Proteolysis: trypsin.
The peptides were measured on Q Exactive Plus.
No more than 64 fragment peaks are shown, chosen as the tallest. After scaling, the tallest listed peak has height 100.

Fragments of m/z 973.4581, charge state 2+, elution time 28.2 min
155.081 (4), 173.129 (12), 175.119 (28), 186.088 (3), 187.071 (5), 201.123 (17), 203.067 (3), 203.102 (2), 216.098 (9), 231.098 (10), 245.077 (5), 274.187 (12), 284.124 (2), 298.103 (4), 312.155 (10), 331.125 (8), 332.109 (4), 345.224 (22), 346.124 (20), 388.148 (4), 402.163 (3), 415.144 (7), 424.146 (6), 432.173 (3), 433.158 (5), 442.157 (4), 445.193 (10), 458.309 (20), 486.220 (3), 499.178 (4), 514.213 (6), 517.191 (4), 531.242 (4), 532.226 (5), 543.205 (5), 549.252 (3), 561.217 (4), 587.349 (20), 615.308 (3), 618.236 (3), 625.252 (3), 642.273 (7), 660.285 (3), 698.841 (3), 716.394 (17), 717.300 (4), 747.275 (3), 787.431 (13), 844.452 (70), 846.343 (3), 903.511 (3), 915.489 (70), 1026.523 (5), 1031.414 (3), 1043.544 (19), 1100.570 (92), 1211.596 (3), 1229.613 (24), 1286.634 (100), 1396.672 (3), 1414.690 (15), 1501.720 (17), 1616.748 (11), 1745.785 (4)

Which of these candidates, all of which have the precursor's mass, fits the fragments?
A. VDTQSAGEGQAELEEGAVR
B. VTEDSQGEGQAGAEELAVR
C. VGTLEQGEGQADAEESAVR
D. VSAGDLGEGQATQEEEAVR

Best fit: B
Matches (b and y ions) = 4 for A, 24 for B, 3 for C and 3 for D.

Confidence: confident
What each peak is:
175.12  y1
274.19  y2
345.22  y3
458.31  y4
587.35  y5
716.39  y6
787.43  y7
844.45  y8
915.49  y9
1043.54  y10
1100.57  y11
1229.61  y12
615.31  y12(2+)
1286.63  y13
1414.69  y14
1501.72  y15
1616.75  y16
1745.79  y17
201.12  b2
445.19  b4
532.23  b5
660.29  b6
717.30  b7
846.34  b8
1026.52  y10-NH3
1211.60  y12-H2O
1396.67  y14-H2O
698.84  y14-H2O(2+)
312.16  b3-H2O
514.21  b5-H2O
642.27  b6-H2O
173.13  a2
186.09  int QG
187.07  int GE
203.07  int DS
203.10  int TE-CO
216.10  int SQ
231.10  int TE
245.08  int ED
331.13  int DSQ
332.11  int EDS
346.12  int TED
388.15  int DSQG
402.16  int SQGE
433.16  int TEDS